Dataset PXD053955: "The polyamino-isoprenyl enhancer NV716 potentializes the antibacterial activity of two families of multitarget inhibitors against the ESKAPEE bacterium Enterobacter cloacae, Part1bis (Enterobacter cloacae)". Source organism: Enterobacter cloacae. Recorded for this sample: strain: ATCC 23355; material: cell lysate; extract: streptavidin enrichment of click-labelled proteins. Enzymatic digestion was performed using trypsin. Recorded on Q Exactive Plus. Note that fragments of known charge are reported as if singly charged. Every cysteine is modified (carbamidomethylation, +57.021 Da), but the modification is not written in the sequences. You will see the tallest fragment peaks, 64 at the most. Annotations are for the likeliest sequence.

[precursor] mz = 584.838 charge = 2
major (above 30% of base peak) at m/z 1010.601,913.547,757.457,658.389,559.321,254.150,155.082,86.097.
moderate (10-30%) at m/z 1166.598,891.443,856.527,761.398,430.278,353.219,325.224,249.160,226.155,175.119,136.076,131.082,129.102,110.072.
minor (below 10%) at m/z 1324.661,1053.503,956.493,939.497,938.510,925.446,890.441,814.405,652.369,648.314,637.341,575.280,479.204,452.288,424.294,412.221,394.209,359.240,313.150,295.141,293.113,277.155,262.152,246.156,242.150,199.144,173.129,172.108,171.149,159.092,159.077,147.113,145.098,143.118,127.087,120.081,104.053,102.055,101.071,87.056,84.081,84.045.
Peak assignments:
175.119,y1 +R
246.156,y2 +A
359.240,y3 +L
430.278,y4 +A
559.321,y5 +E
658.389,y6 +V
757.457,y7 +V
856.527,y8 +V
913.547,y9 +G
1010.601,y10 +P
159.077,b2 +SA
313.150,b4 +PG
412.221,b5 +V
295.141,b4-18
394.209,b5-18
131.082,a2
127.087,internal-PG-28
155.082,internal-PG
171.149,internal-VV-28
199.144,internal-VV
254.150,internal-PGV
353.219,internal-PGVV
452.288,internal-PGVVV
84.045,Imm-E-18
86.097,Imm-L/I
102.055,Imm-E
Likeliest peptide: SAPGVVVEALAR (confidence 99%)
Theoretical neutral mass: 1167.6612 Da | Backbone bonds with an ion: 10 of 11 | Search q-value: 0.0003 | Neutral mass: 1167.661 Da